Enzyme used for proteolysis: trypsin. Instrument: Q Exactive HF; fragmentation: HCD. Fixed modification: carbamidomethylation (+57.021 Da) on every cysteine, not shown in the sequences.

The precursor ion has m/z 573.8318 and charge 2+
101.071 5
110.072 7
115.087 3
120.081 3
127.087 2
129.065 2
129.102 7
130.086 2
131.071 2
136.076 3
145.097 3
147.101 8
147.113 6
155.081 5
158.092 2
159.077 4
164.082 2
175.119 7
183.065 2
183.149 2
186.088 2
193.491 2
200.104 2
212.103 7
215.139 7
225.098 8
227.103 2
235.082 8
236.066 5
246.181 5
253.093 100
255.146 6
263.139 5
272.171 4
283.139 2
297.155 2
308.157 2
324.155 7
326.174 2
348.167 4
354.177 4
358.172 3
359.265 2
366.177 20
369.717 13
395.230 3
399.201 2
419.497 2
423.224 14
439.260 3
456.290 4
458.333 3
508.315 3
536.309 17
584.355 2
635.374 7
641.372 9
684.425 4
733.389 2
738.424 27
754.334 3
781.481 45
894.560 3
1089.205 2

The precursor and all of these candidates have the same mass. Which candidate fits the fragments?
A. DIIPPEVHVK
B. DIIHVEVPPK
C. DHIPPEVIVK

The peptide is DHIPPEVIVK (C). Matched b and y ions: 4 for A, 1 for B and 9 for C.

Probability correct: 99%
Annotated peaks: 110.072 [immonium H], 129.102 [y1-H2O], 130.086 [y1-NH3], 147.113 [y1], 225.098 [a2], 227.103 [internal PE], 235.082 [b2-H2O], 246.181 [y2], 253.093 [b2], 324.155 [internal PPE], 348.167 [b3-H2O], 359.265 [y3], 366.177 [b3], 423.224 [internal PPEV], 458.333 [y4], 536.309 [internal PPEVI], 635.374 [internal PPEVIV], 684.425 [y6], 781.481 [y7], 894.560 [y8]